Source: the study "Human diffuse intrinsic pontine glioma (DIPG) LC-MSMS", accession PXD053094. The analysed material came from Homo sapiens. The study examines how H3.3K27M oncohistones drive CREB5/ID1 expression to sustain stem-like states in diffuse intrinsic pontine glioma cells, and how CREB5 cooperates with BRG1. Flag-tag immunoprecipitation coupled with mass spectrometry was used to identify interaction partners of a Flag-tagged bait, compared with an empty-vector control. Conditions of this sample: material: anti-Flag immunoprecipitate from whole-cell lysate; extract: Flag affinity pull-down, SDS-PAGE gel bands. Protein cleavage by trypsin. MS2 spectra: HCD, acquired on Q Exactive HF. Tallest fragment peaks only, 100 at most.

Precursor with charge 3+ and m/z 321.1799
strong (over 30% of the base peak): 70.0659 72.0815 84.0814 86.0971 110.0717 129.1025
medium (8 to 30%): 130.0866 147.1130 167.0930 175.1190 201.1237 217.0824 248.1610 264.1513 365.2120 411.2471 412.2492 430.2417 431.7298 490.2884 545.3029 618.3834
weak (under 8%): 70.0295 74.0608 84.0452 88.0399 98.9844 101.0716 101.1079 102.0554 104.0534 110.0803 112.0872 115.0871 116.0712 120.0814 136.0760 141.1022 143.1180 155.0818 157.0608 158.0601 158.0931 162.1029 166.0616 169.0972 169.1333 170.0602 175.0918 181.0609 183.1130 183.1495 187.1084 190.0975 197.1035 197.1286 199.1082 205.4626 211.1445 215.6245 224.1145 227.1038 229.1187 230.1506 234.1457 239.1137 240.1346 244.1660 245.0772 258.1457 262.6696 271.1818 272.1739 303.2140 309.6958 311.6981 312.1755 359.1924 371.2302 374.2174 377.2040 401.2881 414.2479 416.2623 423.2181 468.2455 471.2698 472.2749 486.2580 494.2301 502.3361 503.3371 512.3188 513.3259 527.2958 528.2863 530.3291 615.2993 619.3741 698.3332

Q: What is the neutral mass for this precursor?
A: 960.518 Da, found by subtracting 1.00728 from the m/z and multiplying the difference by 3.

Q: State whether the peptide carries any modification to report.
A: No modifications to list.

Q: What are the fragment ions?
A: 72.0815 -> immonium V; 74.0608 -> y(1)++; 84.0452 -> immonium E-H2O; 84.0814 -> immonium K-NH3; 86.0971 -> immonium L/I; 88.0399 -> immonium D; 101.1079 -> immonium K; 102.0554 -> immonium E; 116.0712 -> y(2)-NH3++; 129.1025 -> y(1)-H2O; 130.0866 -> y(1)-NH3; 147.1130 -> y(1); 187.1084 -> a(2); 230.1506 -> y(2)-H2O; 248.1610 -> y(2); 309.6958 -> y(5)++; 359.1924 -> y(3)-H2O; 365.2120 -> y(6)-H2O++; 371.2302 -> internal EKL; 374.2174 -> y(6)++; 377.2040 -> y(3); 423.2181 -> y(7)-NH3++; 431.7298 -> y(7)++; 472.2749 -> y(4)-H2O; 486.2580 -> internal DEKL; 490.2884 -> y(4); 618.3834 -> y(5)

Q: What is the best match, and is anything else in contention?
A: VDEKLETK
Match probability: 0.99

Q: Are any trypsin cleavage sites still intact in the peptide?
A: 1 skipped, after K4.

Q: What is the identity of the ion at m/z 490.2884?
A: What appears at m/z 490.2884 is y(4), namely the last 4 residues (LETK), charge 1+.

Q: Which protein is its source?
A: Ribosome quality control complex subunit NEMF (NEMF, O60524), residues 213 to 220.